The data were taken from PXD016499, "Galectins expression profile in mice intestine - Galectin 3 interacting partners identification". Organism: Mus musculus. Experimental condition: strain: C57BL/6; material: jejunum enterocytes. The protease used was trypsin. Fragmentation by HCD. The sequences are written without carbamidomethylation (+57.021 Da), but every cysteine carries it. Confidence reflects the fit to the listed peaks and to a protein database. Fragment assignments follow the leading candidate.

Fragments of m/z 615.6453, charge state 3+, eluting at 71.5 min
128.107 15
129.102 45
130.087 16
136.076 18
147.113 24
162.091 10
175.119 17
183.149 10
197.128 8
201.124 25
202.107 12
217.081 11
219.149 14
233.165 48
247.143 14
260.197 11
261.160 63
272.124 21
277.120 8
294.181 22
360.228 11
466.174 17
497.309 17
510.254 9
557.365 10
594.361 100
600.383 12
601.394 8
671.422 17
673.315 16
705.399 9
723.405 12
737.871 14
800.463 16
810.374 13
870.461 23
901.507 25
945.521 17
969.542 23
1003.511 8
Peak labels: 147.113: y1 +K, 294.181: y2 +F, 510.254: y4 +SE, 673.315: y5 +Y, 810.374: y6 +H, 737.871: y11++, 272.124: b3 +GDV, 129.102: y1-H2O, 130.087: y1-NH3, 723.405: b7-H2O, 136.076: imm Y
Rank 1: GDVVKEIFFHYSEFK - near certain
Calculated mass: 1843.9145 Da; Mass error: -0.2 ppm; Bonds covered: 7 of 14; Protein match: Cold shock domain-containing protein E1 (Csde1, Q91W50); Taxon: Mus musculus; Observed mass: 1843.914 Da; Order not fixed by the main ion series: G1-V3, K5-F9, S12-E13
Probably co-isolated: IFVFEPPPGVK (2+), giving 261.160: b2, 360.228: b3, 497.309: y5, 594.361: y6, 969.542: y9